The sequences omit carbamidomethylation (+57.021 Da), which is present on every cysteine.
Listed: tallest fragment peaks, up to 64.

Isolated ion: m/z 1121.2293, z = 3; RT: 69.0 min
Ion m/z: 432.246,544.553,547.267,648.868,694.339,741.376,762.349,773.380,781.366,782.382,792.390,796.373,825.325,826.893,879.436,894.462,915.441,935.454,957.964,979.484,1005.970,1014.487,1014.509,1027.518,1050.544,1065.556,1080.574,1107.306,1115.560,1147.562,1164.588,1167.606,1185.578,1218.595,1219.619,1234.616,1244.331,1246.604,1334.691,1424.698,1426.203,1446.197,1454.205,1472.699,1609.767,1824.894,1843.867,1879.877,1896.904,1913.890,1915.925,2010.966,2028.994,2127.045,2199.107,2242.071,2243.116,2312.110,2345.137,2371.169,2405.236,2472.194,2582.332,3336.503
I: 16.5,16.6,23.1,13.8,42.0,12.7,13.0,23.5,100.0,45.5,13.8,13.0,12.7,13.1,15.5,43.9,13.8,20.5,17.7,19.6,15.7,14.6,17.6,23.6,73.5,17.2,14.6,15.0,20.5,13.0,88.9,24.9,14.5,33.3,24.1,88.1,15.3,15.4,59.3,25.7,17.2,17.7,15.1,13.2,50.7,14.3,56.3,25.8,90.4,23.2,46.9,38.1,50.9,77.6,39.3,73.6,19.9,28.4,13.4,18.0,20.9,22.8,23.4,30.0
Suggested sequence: AVNGLGAEM[Oxidation]VAGHSLGEFSALVANGVLSFDDGLK
Conf.: probable
Molecular formula: C147H233N39O49S
Error: +0.0 ppm
Backbone bonds with an ion: 13 of 33
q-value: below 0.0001
Protein match: Malonyl CoA-acyl carrier protein transacylase (fabD, A0A3M7TD08)
Precursor neutral mass: 3360.666 Da
Order not fixed by the main ion series: A1-L5, G6-E17, F18-S19, G25-V26, D31-K34
Matched peaks: 432.246 = y(4); 547.267 = y(5); 694.339 = y(6); 781.366 = y(7); 796.373 = b(17)-H2O²⁺; 894.462 = y(8); 957.964 = b(20)²⁺; 1005.970 = b(21)-NH3²⁺; 1014.487 = b(21)²⁺; 1050.544 = y(10); 1115.560 = parent-NH3³⁺; 1147.562 = y(11)-NH3; 1164.588 = y(11); 1218.595 = y(12)-NH3; 1234.616 = b(26)²⁺; 1334.691 = y(13); 1454.205 = y(29)²⁺; 1609.767 = b(17); 1843.867 = b(19); 1896.904 = b(20)-H2O; 2010.966 = b(21)-NH3; 2127.045 = b(22); 2312.110 = b(24)

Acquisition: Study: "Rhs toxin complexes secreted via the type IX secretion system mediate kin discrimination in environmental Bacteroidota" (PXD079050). This sample is of Chryseobacterium nematophagum origin. Proteins were cut into peptides with trypsin. Data were collected on timsTOF HT.